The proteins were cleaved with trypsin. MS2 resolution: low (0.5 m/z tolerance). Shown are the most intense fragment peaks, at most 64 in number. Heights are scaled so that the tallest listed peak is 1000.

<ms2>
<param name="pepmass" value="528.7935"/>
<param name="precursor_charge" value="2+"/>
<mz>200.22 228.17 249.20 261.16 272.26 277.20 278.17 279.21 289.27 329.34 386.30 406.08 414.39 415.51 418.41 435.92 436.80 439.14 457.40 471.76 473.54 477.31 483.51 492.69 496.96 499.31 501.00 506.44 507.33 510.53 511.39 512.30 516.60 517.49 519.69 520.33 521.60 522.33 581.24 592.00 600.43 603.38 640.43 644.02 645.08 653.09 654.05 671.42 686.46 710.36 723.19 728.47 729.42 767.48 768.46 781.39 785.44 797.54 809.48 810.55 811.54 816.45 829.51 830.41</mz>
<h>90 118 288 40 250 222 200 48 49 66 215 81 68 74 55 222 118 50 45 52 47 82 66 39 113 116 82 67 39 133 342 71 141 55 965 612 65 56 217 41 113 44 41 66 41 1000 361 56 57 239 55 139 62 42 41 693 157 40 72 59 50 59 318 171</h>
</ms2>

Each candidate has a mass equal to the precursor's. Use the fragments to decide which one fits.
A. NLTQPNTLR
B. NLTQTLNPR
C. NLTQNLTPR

B fits best. b and y ions that find a matching peak: 8 for A, 13 for B and 10 for C.

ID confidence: very strong, 99%
Matched peaks: 519.69 precursor-H2O++, 829.51 y7, 272.26 y2, 386.30 y3, 830.41 y7 isotope, 785.44 b7, 728.47 y6, 228.17 b2, 499.31 y4, 600.43 y5, 200.22 a2, 329.34 b3, 729.42 y6 isotope, 671.42 b6, 457.40 b4, 767.48 b7-H2O